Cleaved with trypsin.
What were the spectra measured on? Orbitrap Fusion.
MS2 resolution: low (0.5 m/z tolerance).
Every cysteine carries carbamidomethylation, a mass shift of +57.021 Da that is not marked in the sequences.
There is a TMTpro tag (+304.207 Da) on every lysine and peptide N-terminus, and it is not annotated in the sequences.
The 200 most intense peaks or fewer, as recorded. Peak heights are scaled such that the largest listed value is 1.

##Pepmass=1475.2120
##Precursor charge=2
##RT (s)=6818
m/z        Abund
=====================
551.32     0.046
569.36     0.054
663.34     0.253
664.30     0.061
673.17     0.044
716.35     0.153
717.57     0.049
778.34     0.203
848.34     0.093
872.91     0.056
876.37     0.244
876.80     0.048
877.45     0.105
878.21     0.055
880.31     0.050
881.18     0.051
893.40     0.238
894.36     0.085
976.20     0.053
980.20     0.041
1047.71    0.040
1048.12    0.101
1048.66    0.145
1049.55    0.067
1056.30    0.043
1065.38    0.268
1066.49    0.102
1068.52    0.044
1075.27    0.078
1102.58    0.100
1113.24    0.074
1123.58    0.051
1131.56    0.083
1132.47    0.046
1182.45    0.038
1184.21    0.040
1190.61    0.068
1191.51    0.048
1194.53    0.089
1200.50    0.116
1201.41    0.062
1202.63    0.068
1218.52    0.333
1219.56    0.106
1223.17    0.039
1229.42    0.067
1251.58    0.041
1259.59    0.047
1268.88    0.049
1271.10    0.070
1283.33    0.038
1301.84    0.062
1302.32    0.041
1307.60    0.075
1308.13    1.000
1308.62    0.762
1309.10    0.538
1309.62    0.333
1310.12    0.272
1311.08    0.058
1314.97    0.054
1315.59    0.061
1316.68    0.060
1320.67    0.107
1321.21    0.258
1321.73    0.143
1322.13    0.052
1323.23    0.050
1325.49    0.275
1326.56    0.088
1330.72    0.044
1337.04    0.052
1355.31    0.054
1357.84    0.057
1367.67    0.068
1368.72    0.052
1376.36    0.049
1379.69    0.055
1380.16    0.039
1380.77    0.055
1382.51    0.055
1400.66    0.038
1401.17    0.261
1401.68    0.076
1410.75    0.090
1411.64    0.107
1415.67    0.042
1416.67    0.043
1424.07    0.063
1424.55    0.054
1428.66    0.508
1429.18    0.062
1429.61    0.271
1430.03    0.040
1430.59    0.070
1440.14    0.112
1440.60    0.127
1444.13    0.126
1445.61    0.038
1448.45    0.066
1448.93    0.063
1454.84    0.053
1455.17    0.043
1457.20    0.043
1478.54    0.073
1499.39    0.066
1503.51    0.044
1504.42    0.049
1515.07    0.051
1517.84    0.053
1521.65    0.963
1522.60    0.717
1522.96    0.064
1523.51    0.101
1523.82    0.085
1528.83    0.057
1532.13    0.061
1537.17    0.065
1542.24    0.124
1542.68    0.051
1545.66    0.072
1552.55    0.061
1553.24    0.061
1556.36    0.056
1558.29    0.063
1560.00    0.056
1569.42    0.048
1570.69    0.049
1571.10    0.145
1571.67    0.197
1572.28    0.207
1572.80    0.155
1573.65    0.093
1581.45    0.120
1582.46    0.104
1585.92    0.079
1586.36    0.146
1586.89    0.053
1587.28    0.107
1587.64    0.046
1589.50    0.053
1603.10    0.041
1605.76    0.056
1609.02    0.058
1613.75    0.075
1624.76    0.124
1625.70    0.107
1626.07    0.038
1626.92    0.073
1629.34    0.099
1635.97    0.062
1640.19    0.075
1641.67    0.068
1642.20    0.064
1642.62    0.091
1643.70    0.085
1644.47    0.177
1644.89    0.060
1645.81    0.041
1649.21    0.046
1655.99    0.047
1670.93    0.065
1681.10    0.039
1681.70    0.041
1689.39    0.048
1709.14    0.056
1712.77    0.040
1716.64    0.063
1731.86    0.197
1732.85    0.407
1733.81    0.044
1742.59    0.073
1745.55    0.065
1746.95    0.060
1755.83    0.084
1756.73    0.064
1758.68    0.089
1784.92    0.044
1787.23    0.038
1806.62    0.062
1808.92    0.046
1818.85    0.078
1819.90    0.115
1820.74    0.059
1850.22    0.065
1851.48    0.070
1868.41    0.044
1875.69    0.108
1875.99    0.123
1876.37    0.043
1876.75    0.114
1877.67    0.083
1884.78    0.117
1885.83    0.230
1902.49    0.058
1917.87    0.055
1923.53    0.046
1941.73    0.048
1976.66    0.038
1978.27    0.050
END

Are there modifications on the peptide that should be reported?
No modifications to list.

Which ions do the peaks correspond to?
- y5, 663.34
- y6 +D, 778.34
- y7 +D, 893.40
- y9 +GD, 1065.38
- y10 +E, 1194.53
- y11 +M, 1325.49
- y12 +V, 1424.55
- y13 +P, 1521.65
- y15 +PI, 1731.86
- y16 +S, 1818.85
- y17 +G, 1875.69
- b2 +YT, 569.36
- b3 +F, 716.35
- b4 +C, 876.37
- b7 +PTG, 1131.56
- b8 +S, 1218.52
- b9 +P, 1315.59
- b10 +I, 1428.66
- b12 +PV, 1624.76
- b13 +M, 1755.83
- b14 +E, 1884.78
- b2-18, 551.32
- b8-18, 1200.50
- b10-18, 1410.75
- a4, 848.34
- a8, 1190.61
- a10, 1400.66
- y5 iso1, 664.30
- y7 iso1, 894.36
- y9 iso1, 1066.49
- b7 iso1, 1132.47
- b8-18 iso1, 1201.41
- b8 iso1, 1219.56
- b9 iso1, 1316.68
- y11 iso1, 1326.56
- y13 iso1, 1522.60
- b12 iso1, 1625.70
- b13 iso1, 1756.73

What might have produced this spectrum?
YTFCPTGSPIPVMEGDDDIEVFR [near certain, 99%]

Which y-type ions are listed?
y5, y6, y7, y9, y10, y11, y12, y13, y15, y16 and y17.

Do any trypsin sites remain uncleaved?
No missed sites.

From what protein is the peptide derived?
Bis(monoacylglycero)phosphate synthase CLN5 (CLN5, A0A5F7ZD13), residues 94 to 116; number of other genes with the same peptide: 1.

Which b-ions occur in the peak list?
b2, b3, b4, b7, b8, b9, b10, b12, b13 and b14.